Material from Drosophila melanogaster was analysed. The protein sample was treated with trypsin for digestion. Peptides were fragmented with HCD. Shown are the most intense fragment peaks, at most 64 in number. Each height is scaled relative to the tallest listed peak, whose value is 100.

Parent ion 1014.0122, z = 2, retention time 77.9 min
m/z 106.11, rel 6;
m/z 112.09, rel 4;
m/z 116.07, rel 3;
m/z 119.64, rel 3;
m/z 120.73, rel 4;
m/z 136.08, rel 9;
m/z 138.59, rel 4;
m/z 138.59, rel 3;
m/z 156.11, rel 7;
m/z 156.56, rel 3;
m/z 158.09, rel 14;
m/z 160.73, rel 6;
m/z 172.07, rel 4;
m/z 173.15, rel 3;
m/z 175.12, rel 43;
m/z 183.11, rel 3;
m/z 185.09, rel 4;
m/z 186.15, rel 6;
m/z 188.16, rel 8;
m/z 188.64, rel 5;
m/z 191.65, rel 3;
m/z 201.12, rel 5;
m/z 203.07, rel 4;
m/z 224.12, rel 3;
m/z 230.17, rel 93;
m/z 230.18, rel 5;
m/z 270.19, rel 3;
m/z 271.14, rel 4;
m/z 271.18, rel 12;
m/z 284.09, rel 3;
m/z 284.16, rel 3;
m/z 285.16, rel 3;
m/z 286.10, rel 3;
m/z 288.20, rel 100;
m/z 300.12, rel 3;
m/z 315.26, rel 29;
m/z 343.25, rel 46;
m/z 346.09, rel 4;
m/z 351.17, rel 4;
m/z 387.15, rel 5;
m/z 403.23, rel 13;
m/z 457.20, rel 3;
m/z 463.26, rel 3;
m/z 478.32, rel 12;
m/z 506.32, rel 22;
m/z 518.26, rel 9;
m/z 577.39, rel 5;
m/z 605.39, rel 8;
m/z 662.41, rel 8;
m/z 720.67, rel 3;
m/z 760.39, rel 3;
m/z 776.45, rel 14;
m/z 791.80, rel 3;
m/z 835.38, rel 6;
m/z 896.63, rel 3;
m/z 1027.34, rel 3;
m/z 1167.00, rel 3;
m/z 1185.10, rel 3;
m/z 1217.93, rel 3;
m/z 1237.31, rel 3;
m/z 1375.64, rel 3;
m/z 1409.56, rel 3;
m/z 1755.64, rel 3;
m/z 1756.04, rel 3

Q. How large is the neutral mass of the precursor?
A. 2026.010 Da, where the mass equals 2 times (m/z − 1.00728).

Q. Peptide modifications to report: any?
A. Yes. What should be reported: a TMT 6/10/11-plex tag on the N-terminus.

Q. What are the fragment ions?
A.
175.12 → y1
288.20 → y2
403.23 → y3
518.26 → y4
835.38 → y7
343.25 → b1
506.32 → b2
605.39 → b3
662.41 → b4
776.45 → b5
158.09 → y1-NH3
270.19 → y2-H2O
271.18 → y2-NH3
315.26 → a1
478.32 → a2
577.39 → a3
172.07 → internal-GN
203.07 → internal-SD
271.14 → internal-VGN
285.16 → internal-GNL
346.09 → internal-DDD
112.09 → imm(R-NH3)
136.08 → imm(Y)
230.17 → intact tag

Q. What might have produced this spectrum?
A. [TMT6plex]-LYVGNLTSDTTDDDLR
ID confidence: near certain